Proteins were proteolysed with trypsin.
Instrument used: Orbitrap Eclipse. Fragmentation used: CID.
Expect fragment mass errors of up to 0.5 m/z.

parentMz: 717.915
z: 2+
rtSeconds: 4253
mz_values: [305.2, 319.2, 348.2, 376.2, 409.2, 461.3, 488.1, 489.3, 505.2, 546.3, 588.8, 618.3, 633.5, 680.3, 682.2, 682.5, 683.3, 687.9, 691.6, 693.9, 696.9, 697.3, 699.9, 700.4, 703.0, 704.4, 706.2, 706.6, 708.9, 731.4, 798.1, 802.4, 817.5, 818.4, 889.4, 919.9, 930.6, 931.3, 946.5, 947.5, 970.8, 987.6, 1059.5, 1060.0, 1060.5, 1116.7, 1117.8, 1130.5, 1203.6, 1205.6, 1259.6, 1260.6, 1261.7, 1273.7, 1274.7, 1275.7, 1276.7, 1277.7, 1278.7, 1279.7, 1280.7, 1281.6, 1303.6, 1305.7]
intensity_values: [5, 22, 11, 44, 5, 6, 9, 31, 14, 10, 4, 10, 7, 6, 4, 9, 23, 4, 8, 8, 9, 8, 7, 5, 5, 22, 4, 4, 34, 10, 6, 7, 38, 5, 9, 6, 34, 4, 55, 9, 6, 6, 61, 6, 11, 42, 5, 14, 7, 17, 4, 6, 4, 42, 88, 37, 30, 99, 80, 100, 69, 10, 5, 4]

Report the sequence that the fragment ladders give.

A neutral mass of 1433.815 Da follows from the precursor at m/z 717.915 with charge 2+.

The y series is read from the C-terminus and starts from water plus a proton (19.018):
y(n) 319.2: +300.2 = a mass that would fit H + Y, or N + W
y(n) 505.2: +186.0 = a mass that would fit W, or A + D, or E + G, or S + V
y(n) 618.3: +113.1 = L/I
y(n) 731.4: +113.1 = L/I
y(n) 802.4: +71.0 = A
y(n) 889.4: +87.0 = S
y(n) 946.5: +57.1 = G
y(n) 1059.5: +113.0 = L/I
Gap from the last y ion to MH+: 375.3 = A with the terminal +304.21

Beginning at a proton (1.007), read the b ions from the N-terminus:
b1 376.2: +375.2 = A with the terminal +304.21
b2 489.3: +113.1 = L/I
b3 546.3: +57.0 = G
b4 633.5: +87.2 = S
b5 704.4: +70.9 = A
b6 817.5: +113.1 = L/I
b7 930.6: +113.1 = L/I
b8 987.6: +57.0 = G
b9 1116.7: +129.1 = E
b10 1203.6: +86.9 = S
b11 1260.6: +57.0 = G
Step from the last b ion to MH+ less water: 156.2 = R

Peptide matched to the spectrum: [TMTpro]-ALGSALLGESGR, computed mass 1433.816 Da. The masses do not tell L from I, so that choice is not read from the ladders.

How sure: almost certain
Marked peaks: [(1059.5, "y11"), (946.5, "y10"), (376.2, "b1"), (1116.7, "b9"), (817.5, "b6"), (708.9, "precursor-18^2+"), (930.6, "b7"), (489.3, "b2"), (704.4, "b5"), (319.2, "y3"), (505.2, "y5"), (348.2, "a1"), (546.3, "b3"), (731.4, "y7"), (618.3, "y6"), (947.5, "y10 13C"), (889.4, "y9"), (633.5, "b4"), (1203.6, "b10"), (802.4, "y8"), (461.3, "a2"), (987.6, "b8"), (1260.6, "b11"), (1117.8, "b9 13C"), (818.4, "b6 13C"), (1261.7, "b11 13C")]